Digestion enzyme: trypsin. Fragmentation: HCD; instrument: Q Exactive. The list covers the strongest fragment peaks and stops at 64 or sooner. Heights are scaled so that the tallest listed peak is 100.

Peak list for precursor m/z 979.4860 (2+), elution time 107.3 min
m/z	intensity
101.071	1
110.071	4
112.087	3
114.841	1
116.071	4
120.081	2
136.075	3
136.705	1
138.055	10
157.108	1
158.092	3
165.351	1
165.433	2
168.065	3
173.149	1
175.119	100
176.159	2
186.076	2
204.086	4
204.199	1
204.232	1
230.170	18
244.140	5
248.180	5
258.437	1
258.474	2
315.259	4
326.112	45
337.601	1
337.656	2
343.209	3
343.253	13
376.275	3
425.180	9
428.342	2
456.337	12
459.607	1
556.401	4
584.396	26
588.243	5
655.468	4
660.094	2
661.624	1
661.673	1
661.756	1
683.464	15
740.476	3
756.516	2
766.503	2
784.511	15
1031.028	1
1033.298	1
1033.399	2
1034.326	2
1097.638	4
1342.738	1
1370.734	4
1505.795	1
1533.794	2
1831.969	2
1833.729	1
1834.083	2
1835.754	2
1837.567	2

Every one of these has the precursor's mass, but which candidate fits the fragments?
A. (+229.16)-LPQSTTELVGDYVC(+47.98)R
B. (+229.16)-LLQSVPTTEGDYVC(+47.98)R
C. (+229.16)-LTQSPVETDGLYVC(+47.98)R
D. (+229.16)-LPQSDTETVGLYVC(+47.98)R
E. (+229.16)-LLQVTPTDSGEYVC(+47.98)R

E, i.e. (+229.16)-LLQVTPTDSGEYVC(+47.98)R. How many b and y ions match? 7 for A, 9 for B, 7 for C, 7 for D and 12 for E.

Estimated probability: 90%
Ions assigned: 175.119 -> y(1)+; 326.112 -> y(2)+; 584.396 -> b(3)+; 230.170 -> intact tag; 683.464 -> b(4)+; 784.511 -> b(5)+; 343.253 -> b(1)+; 456.337 -> b(2)+; 425.180 -> y(3)+; 588.243 -> y(4)+; 315.259 -> a(1)+; 1097.638 -> b(8)+; 1370.734 -> b(11)+; 655.468 -> a(4)+; 556.401 -> a(3)+; 158.092 -> y(1)-NH3+; 112.087 -> Imm-R-NH3; 136.075 -> Imm-Y; 1533.794 -> b(12)+; 428.342 -> a(2)+; 756.516 -> a(5)+; 766.503 -> b(5)-H2O+; 157.108 -> y(1)-H2O+; 1505.795 -> a(12)+; 1342.738 -> a(11)+; 101.071 -> Imm-Q